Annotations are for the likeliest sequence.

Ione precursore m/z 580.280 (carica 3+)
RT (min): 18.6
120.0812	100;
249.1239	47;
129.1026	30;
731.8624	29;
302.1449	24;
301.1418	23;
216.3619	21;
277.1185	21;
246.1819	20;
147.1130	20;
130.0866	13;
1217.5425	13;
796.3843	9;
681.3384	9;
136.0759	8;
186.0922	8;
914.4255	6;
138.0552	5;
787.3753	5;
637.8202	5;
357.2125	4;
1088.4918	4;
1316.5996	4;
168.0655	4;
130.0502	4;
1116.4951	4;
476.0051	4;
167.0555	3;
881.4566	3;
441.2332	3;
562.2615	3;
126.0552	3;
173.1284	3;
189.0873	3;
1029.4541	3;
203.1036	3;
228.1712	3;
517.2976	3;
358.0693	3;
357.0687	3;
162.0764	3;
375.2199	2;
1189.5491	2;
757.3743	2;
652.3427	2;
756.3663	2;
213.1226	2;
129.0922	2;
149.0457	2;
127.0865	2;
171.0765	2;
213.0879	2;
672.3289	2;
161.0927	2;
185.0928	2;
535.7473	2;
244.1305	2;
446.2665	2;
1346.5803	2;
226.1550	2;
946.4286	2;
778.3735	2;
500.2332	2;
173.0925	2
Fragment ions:
* 147.1130 = y1 +K
* 246.1819 = y2 +V
* 446.2665 = y4 +AE
* 517.2976 = y5 +A
* 637.8202 = y12^2
* 681.3384 = y13^2 +S
* 731.8624 = y14^2 +T
* 796.3843 = y15^2 +E
* 277.1185 = b2 +FE
* 129.1026 = y1-H2O
* 130.0866 = y1-NH3
* 228.1712 = y2-H2O
* 357.2125 = y3-H2O
* 757.3743 = y7-NH3
* 672.3289 = y13-H2O^2
* 787.3753 = y15-H2O^2
* 249.1239 = a2
* 161.0927 = internal TS-CO
* 171.0765 = internal TS-H2O
* 173.0925 = internal TA
* 189.0873 = internal TS
* 120.0812 = F immonium
Hits:
1. FETSDGTARQEAAEVK (0.99)
PTMs: none | Formula: C72H115N21O29 | Intensity explained: 62% | Backbone bonds with an ion: 8 of 15 | Species: Hermetia illucens | Neutral mass: 1737.818 Da | Order taken from the database: D5-E11, A13-E14

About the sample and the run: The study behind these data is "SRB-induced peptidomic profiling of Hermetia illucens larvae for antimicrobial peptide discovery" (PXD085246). Sample species: Hermetia illucens. Whole larvae collected 24 h after injection were ground in liquid nitrogen and lysed in 8 M urea with protease inhibitor, sonicated and centrifuged; peptides were collected by ultrafiltration and analysed by EASY-nLC 1200 nanoLC-MS/MS on a Q Exactive HF-X. Recorded for this sample: material: whole larvae; time: fifth-instar larvae, 24 h after challenge; treatment: untreated control; extract: 8 M urea lysate, ultrafiltration filtrate (peptides). No protease digestion was performed before the peptides were measured. Instrument: Q Exactive HF-X; fragmentation: HCD.